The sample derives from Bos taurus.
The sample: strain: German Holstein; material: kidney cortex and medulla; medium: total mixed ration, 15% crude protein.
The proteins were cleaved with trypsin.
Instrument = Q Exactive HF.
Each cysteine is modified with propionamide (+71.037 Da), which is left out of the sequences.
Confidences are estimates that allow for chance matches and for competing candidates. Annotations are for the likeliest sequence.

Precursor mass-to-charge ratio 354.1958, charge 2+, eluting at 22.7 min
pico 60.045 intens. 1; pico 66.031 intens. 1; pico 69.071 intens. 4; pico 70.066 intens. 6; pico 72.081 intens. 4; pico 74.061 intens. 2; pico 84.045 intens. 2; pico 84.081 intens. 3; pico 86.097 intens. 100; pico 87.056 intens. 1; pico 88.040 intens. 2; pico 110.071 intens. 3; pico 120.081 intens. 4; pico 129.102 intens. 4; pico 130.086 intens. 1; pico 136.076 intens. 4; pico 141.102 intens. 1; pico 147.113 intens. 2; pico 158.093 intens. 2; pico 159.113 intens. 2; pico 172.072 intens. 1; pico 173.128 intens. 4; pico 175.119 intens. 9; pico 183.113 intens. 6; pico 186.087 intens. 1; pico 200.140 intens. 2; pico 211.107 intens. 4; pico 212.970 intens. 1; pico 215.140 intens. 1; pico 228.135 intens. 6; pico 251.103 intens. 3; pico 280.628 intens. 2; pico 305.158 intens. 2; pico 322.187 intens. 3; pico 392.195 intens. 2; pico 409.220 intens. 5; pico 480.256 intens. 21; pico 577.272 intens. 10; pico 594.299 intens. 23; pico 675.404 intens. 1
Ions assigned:
60.045  immonium S
72.081  immonium V
120.081  immonium F
129.102  a2+
158.093  y1-NH3+
175.119  y1+
200.140  a3+
228.135  b3+
305.158  y2-NH3+
322.187  y2+
392.195  y3-NH3+
409.220  y3+
480.256  y4+
Interpretation: GVAASFR, near certain
Chemical formula: C31H50N10O9
Calculated monoisotopic mass: 706.3762 Da
Matched intensity: 25%
Backbone bonds with an ion: 4 of 6
Species: Bos taurus
Measured neutral mass: 706.377 Da